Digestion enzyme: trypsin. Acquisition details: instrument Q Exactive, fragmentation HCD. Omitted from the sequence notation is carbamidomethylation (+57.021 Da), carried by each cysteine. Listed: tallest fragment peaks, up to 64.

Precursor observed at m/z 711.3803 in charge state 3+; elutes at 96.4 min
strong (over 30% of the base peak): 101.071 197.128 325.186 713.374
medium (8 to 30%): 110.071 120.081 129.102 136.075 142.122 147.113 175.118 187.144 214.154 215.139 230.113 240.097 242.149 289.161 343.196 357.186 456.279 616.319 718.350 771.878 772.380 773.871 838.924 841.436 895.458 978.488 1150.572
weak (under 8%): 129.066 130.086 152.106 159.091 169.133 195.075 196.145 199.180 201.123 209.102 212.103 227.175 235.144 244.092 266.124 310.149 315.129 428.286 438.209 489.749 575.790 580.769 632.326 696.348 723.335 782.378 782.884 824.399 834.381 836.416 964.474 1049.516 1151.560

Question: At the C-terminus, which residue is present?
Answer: Arginine (R).

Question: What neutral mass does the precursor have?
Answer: 2131.119 Da, calculated as (m/z − 1.00728) × 3.

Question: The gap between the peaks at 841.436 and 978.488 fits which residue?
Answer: A residue mass of 137.059, that of histidine (H), matches the observed gap of 137.052.

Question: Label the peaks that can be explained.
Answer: y(1) +R = 175.118 | y(3) +GG = 289.161 | y(6) +PMV = 616.319 | y(7) +P = 713.374 | y(7)++ = 357.186 | y(8) +Q = 841.436 | y(9) +H = 978.488 | y(9)++ = 489.749 | y(10) +A = 1049.516 | y(11) +T = 1150.572 | y(11)++ = 575.790 | y(14)++ +DAV = 718.350 | y(15)++ +Q = 782.378 | y(16)++ +L = 838.924 | y(17)++ +I = 895.458 | b(2) +LT = 215.139 | b(3) +Q = 343.196 | b(4) +I = 456.279 | y(7)-NH3 = 696.348 | y(8)-NH3 = 824.399 | y(15)-NH3++ = 773.871 | b(2)-H2O = 197.128 | b(3)-H2O = 325.186 | a(2) = 187.144 | a(4) = 428.286 | int IL-CO = 199.180 | int VT = 201.123 | int AH = 209.102 | int TQ-H2O = 212.103 | int QI-CO = 214.154 | int IL = 227.175 | int TQ = 230.113 | int QI = 242.149 | int QD = 244.092 | int HQ = 266.124 | int TAH = 310.149 | int QDA = 315.129 | int TAHQ = 438.209 | immonium Q = 101.071 | immonium H = 110.071 | y(15)++ 13C = 782.884

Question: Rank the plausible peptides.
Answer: {"LTQILQDAVTAHQPPMVGGR": "99%"}

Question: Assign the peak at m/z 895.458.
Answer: It is y(17)++ at m/z 895.458: the last 17 residues (ILQDAVTAHQPPMVGGR), charge 2+.

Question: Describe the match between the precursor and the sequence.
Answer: The calculated value is m/z 711.3809, and the resulting error is -0.8 ppm.

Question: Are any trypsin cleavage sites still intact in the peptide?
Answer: Count: 0.

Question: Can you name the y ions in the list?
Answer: y1, y3, y6, y7, y8, y9, y10, y11, y14, y15, y16 and y17.